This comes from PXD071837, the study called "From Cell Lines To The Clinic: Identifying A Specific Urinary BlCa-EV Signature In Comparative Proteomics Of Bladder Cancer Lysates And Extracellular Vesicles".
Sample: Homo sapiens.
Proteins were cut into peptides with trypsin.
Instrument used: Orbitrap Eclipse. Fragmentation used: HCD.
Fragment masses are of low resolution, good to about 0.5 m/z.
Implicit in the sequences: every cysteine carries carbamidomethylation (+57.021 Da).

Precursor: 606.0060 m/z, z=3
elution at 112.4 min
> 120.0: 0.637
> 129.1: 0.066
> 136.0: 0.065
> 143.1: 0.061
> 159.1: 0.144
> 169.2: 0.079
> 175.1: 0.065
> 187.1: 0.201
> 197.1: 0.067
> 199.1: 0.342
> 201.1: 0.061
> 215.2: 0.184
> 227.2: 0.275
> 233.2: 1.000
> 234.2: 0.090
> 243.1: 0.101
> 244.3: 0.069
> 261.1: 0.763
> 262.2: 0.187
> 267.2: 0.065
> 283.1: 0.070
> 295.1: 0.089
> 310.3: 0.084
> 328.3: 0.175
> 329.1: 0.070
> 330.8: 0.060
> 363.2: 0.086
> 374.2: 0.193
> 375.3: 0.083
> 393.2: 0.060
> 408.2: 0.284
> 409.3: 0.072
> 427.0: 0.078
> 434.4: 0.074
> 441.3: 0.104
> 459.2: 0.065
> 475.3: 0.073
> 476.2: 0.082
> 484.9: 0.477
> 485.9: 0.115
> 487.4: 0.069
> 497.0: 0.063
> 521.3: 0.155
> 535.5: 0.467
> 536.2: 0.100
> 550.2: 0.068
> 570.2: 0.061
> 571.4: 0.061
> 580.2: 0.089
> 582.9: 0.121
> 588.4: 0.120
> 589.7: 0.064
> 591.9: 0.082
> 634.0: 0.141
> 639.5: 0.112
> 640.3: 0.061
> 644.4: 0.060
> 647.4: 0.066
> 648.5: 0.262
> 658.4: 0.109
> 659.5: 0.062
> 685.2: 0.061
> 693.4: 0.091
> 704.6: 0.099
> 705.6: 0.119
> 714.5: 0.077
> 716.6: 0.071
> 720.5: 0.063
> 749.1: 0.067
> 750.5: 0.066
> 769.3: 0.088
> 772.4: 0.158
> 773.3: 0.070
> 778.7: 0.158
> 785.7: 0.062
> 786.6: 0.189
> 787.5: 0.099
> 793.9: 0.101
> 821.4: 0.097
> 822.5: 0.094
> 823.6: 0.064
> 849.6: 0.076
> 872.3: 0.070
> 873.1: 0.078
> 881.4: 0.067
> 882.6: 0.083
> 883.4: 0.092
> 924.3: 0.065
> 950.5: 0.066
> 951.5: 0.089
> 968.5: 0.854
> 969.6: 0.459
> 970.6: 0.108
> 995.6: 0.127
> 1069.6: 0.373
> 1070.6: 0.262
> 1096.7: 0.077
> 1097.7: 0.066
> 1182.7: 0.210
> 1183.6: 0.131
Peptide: LFFILLTPVNHSTADK
Match confidence: firm
Theoretical neutral mass: 1814.9931 Da | Precursor error: +1.7 ppm | Matched intensity: 54% | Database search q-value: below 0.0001 | Organism: Homo sapiens | Order not shown by the fragments: L1-F2, P8-V9, H11-A14, D15-K16
Identified fragments: {"imm F": 120.0, "y1-H2O": 129.1, "a2": 233.2, "b2-H2O": 243.1, "b2": 261.1, "y2": 262.2, "b3": 408.2, "b3 M+1": 409.3, "y9^2": 484.9, "y5 or b4": 521.3, "y10^2": 535.5, "b10^2": 580.2, "y11-H2O^2": 582.9, "y11^2": 591.9, "b11-H2O^2 or y12-H2O^2": 639.5, "y12^2 or b11^2": 648.5, "y6": 658.4, "y7": 772.4, "y7 M+1": 773.3, "y14^2": 778.7, "y9-H2O": 950.5, "y9-NH3": 951.5, "y9": 968.5, "y9 M+1": 969.6, "y10": 1069.6, "y10 M+1": 1070.6, "y11": 1182.7, "y11 M+1": 1183.6}